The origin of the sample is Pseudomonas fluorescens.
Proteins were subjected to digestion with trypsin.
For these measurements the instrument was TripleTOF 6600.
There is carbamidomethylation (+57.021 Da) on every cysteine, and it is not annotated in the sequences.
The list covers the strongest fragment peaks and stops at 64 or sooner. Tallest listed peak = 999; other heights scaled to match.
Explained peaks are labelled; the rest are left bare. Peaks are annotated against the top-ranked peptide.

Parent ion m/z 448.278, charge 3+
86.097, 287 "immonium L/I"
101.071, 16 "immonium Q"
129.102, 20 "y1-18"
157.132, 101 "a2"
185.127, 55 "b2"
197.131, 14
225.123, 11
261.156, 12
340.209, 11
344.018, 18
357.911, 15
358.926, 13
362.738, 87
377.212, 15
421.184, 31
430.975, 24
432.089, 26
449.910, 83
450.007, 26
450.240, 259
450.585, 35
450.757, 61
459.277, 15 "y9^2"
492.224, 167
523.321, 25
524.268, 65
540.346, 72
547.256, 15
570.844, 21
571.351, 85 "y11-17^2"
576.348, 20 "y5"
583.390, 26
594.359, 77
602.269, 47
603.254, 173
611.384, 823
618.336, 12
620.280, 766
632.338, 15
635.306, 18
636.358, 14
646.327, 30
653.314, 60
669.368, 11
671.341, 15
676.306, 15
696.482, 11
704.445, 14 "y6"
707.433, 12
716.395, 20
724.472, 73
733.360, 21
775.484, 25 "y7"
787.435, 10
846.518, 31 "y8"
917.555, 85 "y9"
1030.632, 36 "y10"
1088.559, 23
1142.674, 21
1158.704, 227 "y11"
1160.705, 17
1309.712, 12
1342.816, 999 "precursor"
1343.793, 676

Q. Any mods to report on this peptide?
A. The answer is no.

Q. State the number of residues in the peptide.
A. 13 amino acid residues.

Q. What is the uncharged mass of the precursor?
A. 1341.812 Da. Working: subtract the proton mass 1.00728 from the m/z, then multiply by 3.

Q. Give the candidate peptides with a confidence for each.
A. {"ALQIAAAKKPGFK": "99%"}

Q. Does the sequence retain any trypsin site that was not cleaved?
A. The count is 1, after K8.